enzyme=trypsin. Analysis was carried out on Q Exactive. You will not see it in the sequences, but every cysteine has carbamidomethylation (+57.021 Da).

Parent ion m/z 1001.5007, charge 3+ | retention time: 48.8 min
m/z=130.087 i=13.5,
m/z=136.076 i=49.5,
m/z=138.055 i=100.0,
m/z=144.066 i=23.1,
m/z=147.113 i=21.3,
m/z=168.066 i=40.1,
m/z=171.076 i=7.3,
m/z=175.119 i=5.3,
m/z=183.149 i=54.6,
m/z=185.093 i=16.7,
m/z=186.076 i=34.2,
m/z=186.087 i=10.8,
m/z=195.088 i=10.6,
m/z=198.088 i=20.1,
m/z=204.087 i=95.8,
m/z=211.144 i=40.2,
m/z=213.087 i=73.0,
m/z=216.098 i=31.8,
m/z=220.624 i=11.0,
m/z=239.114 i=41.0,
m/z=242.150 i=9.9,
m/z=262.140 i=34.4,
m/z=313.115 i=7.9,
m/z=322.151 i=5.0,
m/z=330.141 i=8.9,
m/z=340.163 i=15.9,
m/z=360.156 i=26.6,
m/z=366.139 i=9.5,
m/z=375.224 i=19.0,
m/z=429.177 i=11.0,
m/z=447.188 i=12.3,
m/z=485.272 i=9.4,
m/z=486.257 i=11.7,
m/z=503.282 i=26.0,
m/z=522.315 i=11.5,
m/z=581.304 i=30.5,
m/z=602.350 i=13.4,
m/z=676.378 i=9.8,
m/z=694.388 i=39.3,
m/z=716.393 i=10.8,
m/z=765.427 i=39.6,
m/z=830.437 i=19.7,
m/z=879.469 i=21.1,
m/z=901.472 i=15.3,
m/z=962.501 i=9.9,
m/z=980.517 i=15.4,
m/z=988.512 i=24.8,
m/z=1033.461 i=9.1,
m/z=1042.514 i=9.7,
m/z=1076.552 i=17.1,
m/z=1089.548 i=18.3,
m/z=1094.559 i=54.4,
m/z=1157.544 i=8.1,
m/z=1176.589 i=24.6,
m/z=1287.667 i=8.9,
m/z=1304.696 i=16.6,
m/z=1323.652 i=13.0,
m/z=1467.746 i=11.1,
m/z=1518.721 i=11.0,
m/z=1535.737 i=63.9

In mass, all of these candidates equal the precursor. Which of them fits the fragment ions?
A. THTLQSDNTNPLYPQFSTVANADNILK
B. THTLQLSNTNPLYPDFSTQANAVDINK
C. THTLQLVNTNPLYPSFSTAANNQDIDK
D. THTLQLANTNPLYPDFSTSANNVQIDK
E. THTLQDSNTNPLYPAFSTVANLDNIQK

It's D: THTLQLANTNPLYPDFSTSANNVQIDK. How many b and y ions does each candidate match? 5 for A, 5 for B, 7 for C, 23 for D and 4 for E.

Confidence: 0.99
Ion assignments:
mz,ion
130.087,y1-NH3
136.076,Y immonium
147.113,y1
183.149,int PL-CO
185.093,int PD-CO
186.087,int AN
198.088,int NT-H2O
211.144,int PL
213.087,int PD
216.098,int NT
239.114,b2
242.150,int LQ
262.140,y2
322.151,b3-H2O
330.141,int NTN
340.163,b3
360.156,int PDF
375.224,y3
447.188,int PDFS
485.272,y4-H2O
486.257,y4-NH3
503.282,y4
581.304,b5
602.350,y5
676.378,b6-H2O
694.388,b6
716.393,y6
765.427,b7
830.437,y7
879.469,b8
901.472,y8
962.501,b9-H2O
980.517,b9
988.512,y9
1042.514,b19-H2O²⁺
1076.552,b10-H2O
1089.548,y10
1094.559,b10
1176.589,y11
1287.667,b12-NH3
1304.696,b12
1323.652,y12
1467.746,b13
1535.737,y14